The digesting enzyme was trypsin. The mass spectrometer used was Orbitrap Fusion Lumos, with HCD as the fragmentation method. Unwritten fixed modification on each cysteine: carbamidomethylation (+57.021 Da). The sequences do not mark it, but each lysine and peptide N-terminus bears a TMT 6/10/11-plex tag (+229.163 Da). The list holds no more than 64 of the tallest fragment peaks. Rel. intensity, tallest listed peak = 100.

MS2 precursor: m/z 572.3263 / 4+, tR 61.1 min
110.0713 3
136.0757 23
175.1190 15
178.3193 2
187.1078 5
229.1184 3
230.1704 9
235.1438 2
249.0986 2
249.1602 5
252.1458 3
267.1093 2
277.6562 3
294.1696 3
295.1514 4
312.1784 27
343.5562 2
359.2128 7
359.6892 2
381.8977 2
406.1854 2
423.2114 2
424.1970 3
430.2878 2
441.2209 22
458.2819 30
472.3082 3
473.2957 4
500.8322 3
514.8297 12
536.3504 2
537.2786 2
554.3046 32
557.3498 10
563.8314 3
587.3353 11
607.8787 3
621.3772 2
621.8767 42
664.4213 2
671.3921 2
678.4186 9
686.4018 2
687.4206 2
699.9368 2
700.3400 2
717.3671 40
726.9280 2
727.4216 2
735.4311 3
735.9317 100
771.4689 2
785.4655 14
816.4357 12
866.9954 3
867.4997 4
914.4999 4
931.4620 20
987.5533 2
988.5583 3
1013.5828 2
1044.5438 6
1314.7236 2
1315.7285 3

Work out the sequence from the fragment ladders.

Precursor: m/z 572.3263; charge: 4+; neutral mass: 2285.276 Da.

The y-ion series, read from the C-terminus, with a start of 19.018 (water plus a proton):
y1 175.1190: +156.1012 = R
y2 312.1784: +137.0594 = H
y3 441.2209: +129.0425 = E
y4 554.3046: +113.0837 = L/I
y5 717.3671: +163.0625 = Y
y6 816.4357: +99.0686 = V
y7 931.4620: +115.0263 = D
y8 1044.5438: +113.0818 = L/I
From: last y ion; to: whole peptide (MH+); difference: 1241.74 = a gap, not read here

Start at 1.007 (a proton) and follow the b series from the N-terminus:
b1 359.2128: +358.2055 = E with the terminal +229.16
b2 458.2819: +99.0691 = V
b3 557.3498: +99.0679 = V
b4 671.3921: +114.0423 = N

Given the precursor mass, the b ion at 671.3921 and the y ion at 1044.5438 break bonds that are 571.35 apart: a gap, not read here

What the steps support is EVVN[571.35 Da]LDVYLEHR; they leave the rest open. Read L as L or I.

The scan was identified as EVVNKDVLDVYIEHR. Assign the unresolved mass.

571.35: K(tmt)DV, 571.353 by calculation
Calculated mass 2285.279 Da; observed 2285.276 Da.

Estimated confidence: very high, 99%
Marked peaks:
735.9317	b_9++
621.8767	b_7++
717.3671	y_5
554.3046	y_4
458.2819	b_2
312.1784	y_2
136.0757	immonium Y
441.2209	y_3
931.4620	y_7
175.1190	y_1
785.4655	b_10++
816.4357	y_6
514.8297	b_5++
587.3353	internal NKD
557.3498	b_3
230.1704	intact tag
678.4186	b_8++
359.2128	b_1
1044.5438	y_8
473.2957	internal KD
295.1514	y_2-NH3
867.4997	b_11++ M+1
110.0713	immonium H
472.3082	internal NK
229.1184	internal LD
866.9954	b_11++
424.1970	y_3-NH3
563.8314	b_6-NH3++
294.1696	y_2-H2O
277.6562	y_4++
423.2114	y_3-H2O
267.1093	internal EH
430.2878	a_2
249.0986	internal EH-H2O
700.3400	y_5-NH3
727.4216	b_9-NH3++
671.3921	b_4
537.2786	y_4-NH3
686.4018	internal VNKD
726.9280	b_9-H2O++